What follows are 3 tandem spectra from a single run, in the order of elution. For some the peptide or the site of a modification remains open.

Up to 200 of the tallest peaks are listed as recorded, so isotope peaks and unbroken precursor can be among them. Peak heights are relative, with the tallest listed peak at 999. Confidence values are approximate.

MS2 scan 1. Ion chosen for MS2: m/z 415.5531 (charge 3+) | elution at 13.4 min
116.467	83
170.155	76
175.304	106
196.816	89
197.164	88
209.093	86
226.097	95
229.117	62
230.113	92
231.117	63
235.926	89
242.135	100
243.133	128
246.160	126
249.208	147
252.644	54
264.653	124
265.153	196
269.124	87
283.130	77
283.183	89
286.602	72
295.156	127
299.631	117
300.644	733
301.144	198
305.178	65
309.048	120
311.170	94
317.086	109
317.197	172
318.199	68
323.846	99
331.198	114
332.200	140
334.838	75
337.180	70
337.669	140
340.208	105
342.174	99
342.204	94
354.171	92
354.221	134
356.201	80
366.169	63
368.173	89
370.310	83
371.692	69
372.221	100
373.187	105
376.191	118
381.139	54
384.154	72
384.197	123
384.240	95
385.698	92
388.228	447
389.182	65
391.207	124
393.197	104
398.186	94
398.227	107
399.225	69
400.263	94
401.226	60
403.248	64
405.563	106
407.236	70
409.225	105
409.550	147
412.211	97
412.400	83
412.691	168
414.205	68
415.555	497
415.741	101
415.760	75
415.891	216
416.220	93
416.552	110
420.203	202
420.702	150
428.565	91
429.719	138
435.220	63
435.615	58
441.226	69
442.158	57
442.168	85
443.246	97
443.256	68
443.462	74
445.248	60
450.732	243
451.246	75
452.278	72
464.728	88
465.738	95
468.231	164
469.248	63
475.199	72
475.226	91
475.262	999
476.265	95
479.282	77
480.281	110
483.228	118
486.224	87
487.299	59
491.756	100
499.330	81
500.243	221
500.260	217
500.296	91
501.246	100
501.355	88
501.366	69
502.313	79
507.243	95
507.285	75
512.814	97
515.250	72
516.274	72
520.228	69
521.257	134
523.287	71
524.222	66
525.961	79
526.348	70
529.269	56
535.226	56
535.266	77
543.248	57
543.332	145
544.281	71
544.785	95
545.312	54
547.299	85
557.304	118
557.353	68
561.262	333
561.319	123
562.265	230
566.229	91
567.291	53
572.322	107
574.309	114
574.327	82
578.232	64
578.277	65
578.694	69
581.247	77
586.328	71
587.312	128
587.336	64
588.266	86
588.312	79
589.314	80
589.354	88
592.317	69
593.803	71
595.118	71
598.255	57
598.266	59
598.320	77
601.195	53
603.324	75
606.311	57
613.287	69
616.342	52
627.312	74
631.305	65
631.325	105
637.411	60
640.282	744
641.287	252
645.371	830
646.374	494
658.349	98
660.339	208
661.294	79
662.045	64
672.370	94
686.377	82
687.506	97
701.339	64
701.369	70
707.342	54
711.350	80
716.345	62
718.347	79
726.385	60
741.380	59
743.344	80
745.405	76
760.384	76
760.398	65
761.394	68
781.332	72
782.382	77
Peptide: (+57.02)-RRDDGLSAAAR (0.65)
Ions assigned: 230.113 is int SAA; 243.133 is b3++; 246.160 is y2; 300.644 is b4++; 301.144 is b4++ iso1; 317.197 is y3; 318.199 is y3 iso1; 371.692 is y8-H2O++; 385.698 is b6++; 388.228 is y4; 409.550 is prec-H2O+++; 415.555 is prec+++; 415.891 is prec+++ iso1; 420.203 is b7-H2O++; 420.702 is b7-H2O++ iso1; 464.728 is b8++; 468.231 is b3-NH3; 475.262 is y5; 476.265 is y5 iso1; 500.260 is b9++; 516.274 is y10++; 640.282 is b5-NH3; 641.287 is b5-NH3 iso1; 645.371 is y7; 646.374 is y7 iso1; 760.398 is y8

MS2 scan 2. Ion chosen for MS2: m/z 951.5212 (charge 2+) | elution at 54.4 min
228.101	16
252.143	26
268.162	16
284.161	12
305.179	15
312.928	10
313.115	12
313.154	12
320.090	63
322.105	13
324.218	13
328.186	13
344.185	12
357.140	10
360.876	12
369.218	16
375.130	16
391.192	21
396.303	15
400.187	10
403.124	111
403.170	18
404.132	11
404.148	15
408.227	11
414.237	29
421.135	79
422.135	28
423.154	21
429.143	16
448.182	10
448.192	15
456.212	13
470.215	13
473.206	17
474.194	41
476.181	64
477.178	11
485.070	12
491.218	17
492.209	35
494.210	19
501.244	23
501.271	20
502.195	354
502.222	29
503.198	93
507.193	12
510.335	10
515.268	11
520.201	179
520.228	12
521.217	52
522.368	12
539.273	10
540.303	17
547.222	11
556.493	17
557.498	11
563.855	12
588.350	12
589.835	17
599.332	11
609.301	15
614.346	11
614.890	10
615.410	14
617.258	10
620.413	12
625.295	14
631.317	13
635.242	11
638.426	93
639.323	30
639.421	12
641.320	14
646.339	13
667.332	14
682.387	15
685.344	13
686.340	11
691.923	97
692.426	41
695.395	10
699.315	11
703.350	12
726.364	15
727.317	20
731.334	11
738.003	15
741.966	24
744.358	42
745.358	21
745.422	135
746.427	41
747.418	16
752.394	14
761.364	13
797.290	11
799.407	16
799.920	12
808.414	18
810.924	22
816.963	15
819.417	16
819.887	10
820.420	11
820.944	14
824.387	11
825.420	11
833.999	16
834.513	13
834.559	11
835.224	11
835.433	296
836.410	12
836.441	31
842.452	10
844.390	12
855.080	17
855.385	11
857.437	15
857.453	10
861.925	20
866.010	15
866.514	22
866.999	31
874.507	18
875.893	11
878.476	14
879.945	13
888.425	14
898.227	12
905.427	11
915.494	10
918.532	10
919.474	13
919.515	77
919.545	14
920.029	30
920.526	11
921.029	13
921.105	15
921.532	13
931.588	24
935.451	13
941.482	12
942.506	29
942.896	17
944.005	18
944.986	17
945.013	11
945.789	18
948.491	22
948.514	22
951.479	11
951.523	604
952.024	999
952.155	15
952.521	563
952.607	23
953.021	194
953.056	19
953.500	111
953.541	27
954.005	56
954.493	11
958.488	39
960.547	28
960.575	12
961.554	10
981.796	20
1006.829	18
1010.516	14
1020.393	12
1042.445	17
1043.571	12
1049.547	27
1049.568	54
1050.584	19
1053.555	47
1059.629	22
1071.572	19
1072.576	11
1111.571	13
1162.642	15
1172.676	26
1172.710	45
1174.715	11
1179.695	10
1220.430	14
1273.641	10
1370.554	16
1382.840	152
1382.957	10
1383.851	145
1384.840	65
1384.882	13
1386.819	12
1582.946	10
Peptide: (+57.02)-DM(+15.99)TVPILVSKPPVFTGK (0.85)
Ions assigned: 305.179 is y3; 320.090 is b2; 357.140 is b3-CH4SO; 403.124 is b3-H2O; 421.135 is b3; 422.135 is b3 iso1; 456.212 is b4-CH4SO; 492.209 is a4; 502.195 is b4-H2O; 503.198 is b4-H2O iso1; 520.201 is b4; 617.258 is b5; 638.426 is int PILVSK; 691.923 is y13++; 692.426 is y13++ iso1; 745.422 is y7; 746.427 is y7 iso1; 825.420 is b7-H2O; 878.476 is b16++; 942.506 is b8; 951.523 is prec++; 952.024 is prec++ iso1; 952.521 is prec++ iso2; 953.021 is prec++ iso3; 960.547 is y9; 961.554 is y9 iso1; 1059.629 is y10; 1172.710 is y11; 1382.840 is y13; 1383.851 is y13 iso1; 1582.946 is y15

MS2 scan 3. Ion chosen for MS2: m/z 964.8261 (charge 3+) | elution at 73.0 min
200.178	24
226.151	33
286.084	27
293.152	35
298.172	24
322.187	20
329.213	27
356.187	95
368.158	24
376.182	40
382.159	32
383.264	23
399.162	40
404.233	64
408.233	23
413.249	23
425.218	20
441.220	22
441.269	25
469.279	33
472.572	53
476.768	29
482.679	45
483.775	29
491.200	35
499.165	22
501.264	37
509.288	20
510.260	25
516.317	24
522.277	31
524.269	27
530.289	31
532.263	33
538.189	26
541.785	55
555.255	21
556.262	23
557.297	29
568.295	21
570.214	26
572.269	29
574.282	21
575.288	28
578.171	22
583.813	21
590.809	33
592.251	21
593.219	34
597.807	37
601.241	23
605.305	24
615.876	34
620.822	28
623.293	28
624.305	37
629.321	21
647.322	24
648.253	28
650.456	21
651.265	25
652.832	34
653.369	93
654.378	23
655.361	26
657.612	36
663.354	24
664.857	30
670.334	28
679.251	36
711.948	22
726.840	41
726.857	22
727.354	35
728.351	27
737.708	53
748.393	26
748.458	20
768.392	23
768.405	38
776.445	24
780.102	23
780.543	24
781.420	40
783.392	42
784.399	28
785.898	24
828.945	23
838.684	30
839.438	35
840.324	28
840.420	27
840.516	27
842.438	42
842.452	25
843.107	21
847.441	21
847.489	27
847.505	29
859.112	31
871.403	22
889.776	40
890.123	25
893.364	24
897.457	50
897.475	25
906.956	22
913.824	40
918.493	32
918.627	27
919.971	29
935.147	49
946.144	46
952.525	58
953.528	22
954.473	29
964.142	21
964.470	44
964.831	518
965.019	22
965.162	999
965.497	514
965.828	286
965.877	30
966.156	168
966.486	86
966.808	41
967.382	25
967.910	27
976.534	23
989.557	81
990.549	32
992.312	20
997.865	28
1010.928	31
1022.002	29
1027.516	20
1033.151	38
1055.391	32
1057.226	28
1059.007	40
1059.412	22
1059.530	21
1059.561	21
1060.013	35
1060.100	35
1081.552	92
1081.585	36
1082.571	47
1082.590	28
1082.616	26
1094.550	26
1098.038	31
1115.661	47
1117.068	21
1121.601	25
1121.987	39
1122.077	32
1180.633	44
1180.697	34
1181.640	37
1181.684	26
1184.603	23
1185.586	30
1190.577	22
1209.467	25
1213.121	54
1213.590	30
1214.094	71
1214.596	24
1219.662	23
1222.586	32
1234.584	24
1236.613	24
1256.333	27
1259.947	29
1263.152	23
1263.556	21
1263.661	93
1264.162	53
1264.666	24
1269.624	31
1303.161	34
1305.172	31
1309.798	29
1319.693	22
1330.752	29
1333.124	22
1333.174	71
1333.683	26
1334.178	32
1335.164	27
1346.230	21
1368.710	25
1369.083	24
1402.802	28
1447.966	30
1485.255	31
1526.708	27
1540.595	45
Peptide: (+57.02)-AVGALGHLAAAC(+57.02)STDLFVELADHLLDR (0.70)
Ions assigned: 322.187 is int HLA; 356.187 is b4; 469.279 is b5; 476.768 is y8++; 516.317 is y4; 575.288 is b12++; 590.809 is y10++; 653.369 is y5; 654.378 is y5 iso1; 655.361 is y11-H2O++; 663.354 is b7; 726.840 is b15++; 768.405 is y6; 776.445 is b8; 783.392 is b16++; 828.945 is y14++; 839.438 is y7; 847.489 is b9; 897.457 is b18-H2O++; 952.525 is y8; 953.528 is y8 iso1; 964.831 is prec+++; 965.162 is prec+++ iso1; 965.497 is prec+++ iso2; 965.828 is prec+++ iso3; 989.557 is b11; 1027.516 is b20++; 1059.007 is y19++; 1081.552 is y9; 1180.633 is y10; 1181.640 is y10 iso1; 1236.613 is b13; 1333.174 is y25++; 1333.683 is y25++ iso1; 1334.178 is y25++ iso2

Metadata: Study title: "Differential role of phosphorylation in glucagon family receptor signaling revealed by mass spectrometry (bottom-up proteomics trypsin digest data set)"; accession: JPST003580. Origin (species): Homo sapiens. Conditions of this sample: strain: FreeStyle 293-F; material: cells; treatment: vehicle (DMSO); time: 10 min. The peptides result from digestion with trypsin.